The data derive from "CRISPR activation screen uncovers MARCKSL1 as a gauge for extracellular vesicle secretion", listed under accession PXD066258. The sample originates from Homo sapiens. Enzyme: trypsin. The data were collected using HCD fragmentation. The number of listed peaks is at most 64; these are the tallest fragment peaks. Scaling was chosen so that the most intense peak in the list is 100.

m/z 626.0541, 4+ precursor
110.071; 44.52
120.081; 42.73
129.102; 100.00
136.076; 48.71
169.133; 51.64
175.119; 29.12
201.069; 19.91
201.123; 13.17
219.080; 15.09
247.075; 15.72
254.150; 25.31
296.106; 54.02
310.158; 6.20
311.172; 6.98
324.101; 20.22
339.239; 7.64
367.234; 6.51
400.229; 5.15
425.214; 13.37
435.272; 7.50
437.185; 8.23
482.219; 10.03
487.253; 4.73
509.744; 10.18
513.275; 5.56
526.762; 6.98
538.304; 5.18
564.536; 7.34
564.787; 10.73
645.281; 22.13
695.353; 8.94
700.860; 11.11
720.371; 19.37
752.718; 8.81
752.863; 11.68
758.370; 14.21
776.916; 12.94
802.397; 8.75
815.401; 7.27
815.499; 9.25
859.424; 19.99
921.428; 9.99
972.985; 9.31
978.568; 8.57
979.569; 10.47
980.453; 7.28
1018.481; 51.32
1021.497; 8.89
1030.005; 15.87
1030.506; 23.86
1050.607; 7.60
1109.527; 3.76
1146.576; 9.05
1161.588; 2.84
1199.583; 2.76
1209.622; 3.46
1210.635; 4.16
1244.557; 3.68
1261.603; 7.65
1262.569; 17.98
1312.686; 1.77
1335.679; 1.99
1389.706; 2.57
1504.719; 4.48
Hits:
1. MDPVNNINVDKDKPYLYC(+57.02)FR: high, 99%
Molecular formula: C111H169N29O33S2 | Precursor mass error: -0.2 ppm | Observed mass: 2500.187 Da
Identified fragments: y(1) (175.119); y(3) (482.219); y(4) (645.281); y(5) (758.370); y(6) (921.428); y(7) (1018.481); y(7)(2+) (509.744); y(8) (1146.576); y(9) (1261.603); y(10) (1389.706); y(10)(2+) (695.353); y(11) (1504.719); y(11)(2+) (752.863); y(12)(2+) (802.397); y(13)(2+) (859.424); y(15)(2+) (972.985); y(16)(2+) (1030.005); y(18)(4+) (564.536); b(2) (247.075); y(16)-NH3(2+) (1021.497); b(9)-NH3 (980.453); a(2) (219.080); internal-PVN (311.172); internal-PVNN (425.214); internal-LYC(+57.02) (437.185); internal-DKDK (487.253); immonium F (120.081); immonium Y (136.076); y(18)(4+) iso1 (564.787); y(16)(2+) iso1 (1030.506)